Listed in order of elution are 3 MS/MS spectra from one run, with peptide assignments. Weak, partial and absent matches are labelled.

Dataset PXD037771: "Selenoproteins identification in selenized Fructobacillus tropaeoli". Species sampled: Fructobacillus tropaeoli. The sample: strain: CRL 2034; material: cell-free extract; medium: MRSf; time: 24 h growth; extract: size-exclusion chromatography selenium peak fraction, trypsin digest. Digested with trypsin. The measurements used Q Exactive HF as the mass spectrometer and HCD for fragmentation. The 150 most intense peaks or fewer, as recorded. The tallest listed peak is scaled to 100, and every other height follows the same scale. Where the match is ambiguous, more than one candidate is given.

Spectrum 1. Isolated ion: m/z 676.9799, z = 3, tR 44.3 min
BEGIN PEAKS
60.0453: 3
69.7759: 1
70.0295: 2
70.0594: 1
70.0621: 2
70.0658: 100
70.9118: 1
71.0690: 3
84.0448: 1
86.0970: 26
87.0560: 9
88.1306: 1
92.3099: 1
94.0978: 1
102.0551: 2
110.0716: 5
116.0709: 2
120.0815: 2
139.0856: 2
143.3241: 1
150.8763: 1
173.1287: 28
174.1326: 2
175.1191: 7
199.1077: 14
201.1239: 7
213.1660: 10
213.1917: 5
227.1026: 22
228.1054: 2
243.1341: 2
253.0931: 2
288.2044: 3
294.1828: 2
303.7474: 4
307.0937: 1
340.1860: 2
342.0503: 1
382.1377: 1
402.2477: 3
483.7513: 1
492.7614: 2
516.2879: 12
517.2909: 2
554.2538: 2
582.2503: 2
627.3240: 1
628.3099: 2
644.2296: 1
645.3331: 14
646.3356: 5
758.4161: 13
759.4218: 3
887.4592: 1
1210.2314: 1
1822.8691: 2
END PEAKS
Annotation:
y1: 175.1191
y2: 288.2044
y3: 402.2477
y4: 516.2879
y5: 645.3331
y6: 758.4161
y7: 887.4592
y8++: 492.7614
b2: 201.1239
b5: 582.2503
y5-H2O: 627.3240
y5-NH3: 628.3099
y8-H2O++: 483.7513
a1: 60.0453
a2: 173.1287
a5: 554.2538
int PE-CO: 199.1077
int PE: 227.1026
int IE: 243.1341
int DH: 253.0931
int PEL: 340.1860
int EDH: 382.1377
immonium P: 70.0658
immonium E-H2O: 84.0448
immonium L/I: 86.0970
immonium N: 87.0560
immonium E: 102.0551
immonium H: 110.0716
immonium F: 120.0815
immonium P iso1: 71.0690
a2 iso1: 174.1326
int PE iso1: 228.1054
y4 iso1: 517.2909
y5 iso1: 646.3356
y6 iso1: 759.4218
Call: SIEDHFDSNPELENNLR, almost certain
Matched intensity: 87% | Bonds covered: 10 of 16 | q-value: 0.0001 | Residues the ladder does not order: S1-I2, E3-H5, F6-N9

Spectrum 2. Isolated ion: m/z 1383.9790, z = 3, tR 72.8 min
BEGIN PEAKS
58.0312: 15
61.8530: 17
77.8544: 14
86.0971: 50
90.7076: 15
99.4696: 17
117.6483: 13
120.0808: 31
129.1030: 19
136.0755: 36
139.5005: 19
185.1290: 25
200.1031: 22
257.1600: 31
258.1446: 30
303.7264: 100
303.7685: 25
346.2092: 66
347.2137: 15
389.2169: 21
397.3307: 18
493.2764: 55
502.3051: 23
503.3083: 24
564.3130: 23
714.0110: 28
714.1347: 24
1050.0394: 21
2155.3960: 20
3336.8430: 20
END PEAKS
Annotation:
y3: 346.2092
y4: 493.2764
y5: 564.3130
b2: 185.1290
b5: 502.3051
y1-H2O: 129.1030
y2-H2O: 257.1600
y2-NH3: 258.1446
int AQ: 200.1031
immonium L/I: 86.0971
immonium F: 120.0808
immonium Y: 136.0755
y3 iso1: 347.2137
Call: AIIGFIDGTEAPAPEDSADYALIGDEDAAFENGSYAFAQK, about even

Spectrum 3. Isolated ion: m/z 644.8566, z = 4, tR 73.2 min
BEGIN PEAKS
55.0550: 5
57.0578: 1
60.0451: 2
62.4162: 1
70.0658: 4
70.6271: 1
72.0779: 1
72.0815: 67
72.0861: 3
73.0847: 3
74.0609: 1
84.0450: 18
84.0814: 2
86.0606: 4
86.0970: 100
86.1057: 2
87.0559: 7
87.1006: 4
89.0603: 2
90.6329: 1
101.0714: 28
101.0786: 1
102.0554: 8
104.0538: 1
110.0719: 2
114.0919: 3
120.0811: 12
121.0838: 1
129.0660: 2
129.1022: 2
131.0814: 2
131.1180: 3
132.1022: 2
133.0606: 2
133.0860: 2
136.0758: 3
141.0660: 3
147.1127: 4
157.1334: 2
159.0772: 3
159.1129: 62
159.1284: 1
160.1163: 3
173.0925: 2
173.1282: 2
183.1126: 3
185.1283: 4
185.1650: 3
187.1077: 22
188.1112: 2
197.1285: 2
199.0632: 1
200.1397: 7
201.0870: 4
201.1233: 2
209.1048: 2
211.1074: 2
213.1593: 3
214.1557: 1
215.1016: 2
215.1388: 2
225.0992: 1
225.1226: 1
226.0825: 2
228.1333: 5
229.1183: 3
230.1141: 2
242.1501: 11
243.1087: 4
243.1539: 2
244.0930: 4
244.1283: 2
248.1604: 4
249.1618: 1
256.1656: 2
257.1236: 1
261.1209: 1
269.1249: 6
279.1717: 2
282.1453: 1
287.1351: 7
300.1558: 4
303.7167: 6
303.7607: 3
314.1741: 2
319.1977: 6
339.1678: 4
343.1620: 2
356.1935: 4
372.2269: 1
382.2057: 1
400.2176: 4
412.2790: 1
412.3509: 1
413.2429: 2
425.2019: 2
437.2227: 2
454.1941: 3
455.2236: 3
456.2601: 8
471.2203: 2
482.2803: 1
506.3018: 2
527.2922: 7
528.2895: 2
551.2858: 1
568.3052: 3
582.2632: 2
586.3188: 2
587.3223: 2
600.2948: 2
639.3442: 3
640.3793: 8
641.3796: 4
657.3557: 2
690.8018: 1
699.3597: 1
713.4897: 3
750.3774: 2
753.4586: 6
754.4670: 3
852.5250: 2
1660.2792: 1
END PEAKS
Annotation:
y1: 147.1127
y1++: 74.0609
y2: 248.1604
y3: 319.1977
y4: 456.2601
y5: 527.2922
y6: 640.3793
y7: 753.4586
y8: 852.5250
b2: 187.1077
b3: 244.1283
b6: 586.3188
b7: 657.3557
y1-H2O: 129.1022
y9-NH3++: 482.2803
b5-H2O: 455.2236
b6-H2O: 568.3052
b7-H2O: 639.3442
a1: 60.0451
a2: 159.1129
int GT-CO: 131.0814
int GT-H2O: 141.0660
int LA-CO: 157.1334
int GT: 159.0772
int AT: 173.0925
int LA: 185.1283
int VL-CO: 185.1650
int NL-CO: 200.1397
int AE: 201.0870
int EV-CO: 201.1233
int AH: 209.1048
int EV-H2O: 211.1074
int VL: 213.1593
int QL-CO: 214.1557
int NL: 228.1333
int EV: 229.1183
int TQ: 230.1141
int QL: 242.1501
int QN: 243.1087
int DQ: 244.0930
int QQ: 257.1236
int GTQ-H2O: 269.1249
int AEV-H2O: 282.1453
int GTQ: 287.1351
int AEV: 300.1558
int NLD: 343.1620
int LQN: 356.1935
int GTQL: 400.2176
int QNLD: 471.2203
immonium V: 72.0815
immonium E-H2O: 84.0450
immonium K-NH3: 84.0814
immonium L/I: 86.0970
immonium N: 87.0559
immonium Q: 101.0714
immonium E: 102.0554
immonium H: 110.0719
immonium V iso1: 73.0847
immonium L/I iso1: 87.1006
a2 iso1: 160.1163
b2 iso1: 188.1112
int QL iso1: 243.1539
y2 iso1: 249.1618
y6 iso1: 641.3796
y7 iso1: 754.4670
Call: SVGTQLAEVLQNLDQQVILAHATK, almost certain
Matched intensity: 80% | Bonds covered: 12 of 23 | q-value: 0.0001 | Residues the ladder does not order: S1-V2, T4-L6, E8-Q16